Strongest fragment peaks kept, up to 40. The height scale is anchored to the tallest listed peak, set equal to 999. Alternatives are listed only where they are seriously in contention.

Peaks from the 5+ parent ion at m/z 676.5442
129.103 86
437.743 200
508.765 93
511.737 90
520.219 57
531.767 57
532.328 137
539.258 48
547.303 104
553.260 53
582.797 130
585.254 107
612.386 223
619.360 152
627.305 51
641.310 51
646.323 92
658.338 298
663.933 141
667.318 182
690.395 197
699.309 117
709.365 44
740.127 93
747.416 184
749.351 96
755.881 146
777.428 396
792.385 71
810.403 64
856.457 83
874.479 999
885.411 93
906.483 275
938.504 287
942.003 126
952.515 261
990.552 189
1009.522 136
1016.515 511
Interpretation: [+42.0106]-STKPHYEHM[+15.9949]IDVAPGRPATETKPSASPIFR
Assignment confidence: 90%
PTMs: acetylation on the N-terminus and oxidation on M9
Chemical formula: C149H232N42O46S
Backbone bonds with an ion: 11 of 29
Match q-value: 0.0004
Source protein: Long-chain-fatty-acid--CoA ligase (PPAR00522_LOCUS1212, A0A7S0UJY6)
Position in protein: 2-31
Precursor neutral mass: 3377.685 Da
Peak annotations:
532.328  y4
619.360  y5
690.395  y6
777.428  y7
874.479  y8
437.743  y8²⁺
906.483  y17²⁺
942.003  y18²⁺
885.411  b7
511.737  b8²⁺
585.254  b9²⁺
699.309  b11²⁺
856.457  y8-H2O

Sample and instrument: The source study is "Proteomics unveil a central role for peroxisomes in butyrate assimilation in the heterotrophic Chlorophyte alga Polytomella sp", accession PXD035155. Sample from Polytomella sp. SAG 198.80. Sample details: strain: SAG 198.80; material: cells; medium: HAP medium with acetate (1 gC/L); time: exponential growth phase. Peptides were generated by digestion with trypsin. Which instrument? Q Exactive HF.